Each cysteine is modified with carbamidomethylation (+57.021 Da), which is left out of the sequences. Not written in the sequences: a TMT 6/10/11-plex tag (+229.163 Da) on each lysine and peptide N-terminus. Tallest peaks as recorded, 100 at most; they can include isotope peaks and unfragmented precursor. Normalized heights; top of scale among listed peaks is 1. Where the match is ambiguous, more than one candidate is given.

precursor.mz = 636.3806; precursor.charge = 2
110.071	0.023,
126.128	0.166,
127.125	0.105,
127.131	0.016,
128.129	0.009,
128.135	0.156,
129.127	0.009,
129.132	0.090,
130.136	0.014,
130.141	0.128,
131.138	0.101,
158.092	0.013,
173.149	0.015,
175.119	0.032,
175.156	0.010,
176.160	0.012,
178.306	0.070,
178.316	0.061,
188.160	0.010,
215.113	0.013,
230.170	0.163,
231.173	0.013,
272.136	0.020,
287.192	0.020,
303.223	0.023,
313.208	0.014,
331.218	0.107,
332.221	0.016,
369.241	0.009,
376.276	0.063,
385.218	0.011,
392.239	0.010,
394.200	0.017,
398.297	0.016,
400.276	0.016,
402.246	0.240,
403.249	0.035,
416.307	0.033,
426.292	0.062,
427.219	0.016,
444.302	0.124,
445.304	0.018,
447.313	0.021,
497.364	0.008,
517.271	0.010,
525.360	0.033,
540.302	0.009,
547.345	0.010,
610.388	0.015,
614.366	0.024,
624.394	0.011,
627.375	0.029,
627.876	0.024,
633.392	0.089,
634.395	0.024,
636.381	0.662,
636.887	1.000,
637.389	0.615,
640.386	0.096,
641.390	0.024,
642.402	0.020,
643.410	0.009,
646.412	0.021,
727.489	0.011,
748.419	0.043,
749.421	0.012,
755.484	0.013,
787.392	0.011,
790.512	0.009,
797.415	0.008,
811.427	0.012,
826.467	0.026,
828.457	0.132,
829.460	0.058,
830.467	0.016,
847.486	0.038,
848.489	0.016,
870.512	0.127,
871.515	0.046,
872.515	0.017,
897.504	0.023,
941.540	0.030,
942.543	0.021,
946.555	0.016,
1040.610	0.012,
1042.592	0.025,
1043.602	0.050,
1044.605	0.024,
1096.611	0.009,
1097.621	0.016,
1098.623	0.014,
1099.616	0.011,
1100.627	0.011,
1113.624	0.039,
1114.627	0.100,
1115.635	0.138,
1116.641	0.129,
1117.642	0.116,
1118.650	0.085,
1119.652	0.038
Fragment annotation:
636.89  p++ iso1
636.38  p++
637.39  p++ iso2
402.25  y4
126.13  reporter ion
230.17  cleaved tag
128.14  reporter ion
828.46  y8
130.14  reporter ion
870.51  b6
444.30  b2
331.22  b1
127.13  reporter ion
131.14  reporter ion
129.13  reporter ion
426.29  b2-H2O
829.46  y8 iso1
871.52  b6 iso1
403.25  y4 iso1
416.31  a2
175.12  y1
941.54  y9
627.38  p-H2O++
627.88  p-H2O++ iso1
303.22  a1
942.54  y9 iso1
642.40  b4
272.14  y3-NH3
445.30  b2 iso1
872.52  b6 iso2
830.47  y8 iso2
332.22  b1 iso1
127.13  reporter ion
427.22  int. PTID
130.14  reporter ion
755.48  b5
231.17  cleaved tag iso1
215.11  y2-NH3
158.09  y1-NH3
811.43  y8-NH3
1040.61  b8
727.49  a5
385.22  y4-NH3
624.39  b4-H2O
517.27  y5
128.13  reporter ion
643.41  b4 iso1
540.30  int. PTIDL
129.13  reporter ion
Candidate sequences:
- TIPTIDLGGR - 0.99
Modified residues: only the fixed ones
Intensity explained: 73%
Cleavages seen: 7 of 9
Observed mass: 1270.747 Da
Residues the ladder does not order: P3-T4, L7-G8

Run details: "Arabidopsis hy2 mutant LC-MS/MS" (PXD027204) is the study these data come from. The material is from Arabidopsis thaliana. The sample: strain: Col-4; material: seedlings; genotype: wild type; medium: half-strength Murashige and Skoog, 1% sucrose, agar; fraction: 5. The peptides result from digestion with trypsin. Spectra from Orbitrap Fusion Lumos, fragmentation method HCD.